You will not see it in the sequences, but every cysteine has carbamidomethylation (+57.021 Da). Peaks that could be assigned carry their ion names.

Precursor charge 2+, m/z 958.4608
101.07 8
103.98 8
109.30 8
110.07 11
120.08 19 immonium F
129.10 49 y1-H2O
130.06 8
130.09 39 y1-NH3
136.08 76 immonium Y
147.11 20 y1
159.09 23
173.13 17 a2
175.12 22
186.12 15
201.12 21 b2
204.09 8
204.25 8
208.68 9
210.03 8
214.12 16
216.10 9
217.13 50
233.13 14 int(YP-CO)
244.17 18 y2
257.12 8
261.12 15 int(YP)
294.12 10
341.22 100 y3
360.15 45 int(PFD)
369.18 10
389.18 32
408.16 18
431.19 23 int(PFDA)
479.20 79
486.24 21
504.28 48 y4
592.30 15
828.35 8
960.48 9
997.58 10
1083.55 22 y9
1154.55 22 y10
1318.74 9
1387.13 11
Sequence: SLPFDAMATYTVDYPPK
P(correct): 90%
Lower-ranked matches: -
Calculated monoisotopic mass: 1914.9074 Da
Mass error: -0.2 ppm
Share of listed intensity explained: 55%
Cleavages seen: 7 of 16
Measured neutral mass: 1914.907 Da
Order taken from the database: S1-L2, P3-M7, T9-D13

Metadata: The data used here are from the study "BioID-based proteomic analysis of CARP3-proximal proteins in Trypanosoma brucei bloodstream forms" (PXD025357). Species of origin: Trypanosoma brucei. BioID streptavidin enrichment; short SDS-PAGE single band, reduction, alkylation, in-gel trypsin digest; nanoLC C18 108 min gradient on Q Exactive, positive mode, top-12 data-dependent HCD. Peptides were generated by digestion with trypsin. The instrument was Q Exactive. Charge deconvolution was applied to those fragments whose charge was readable.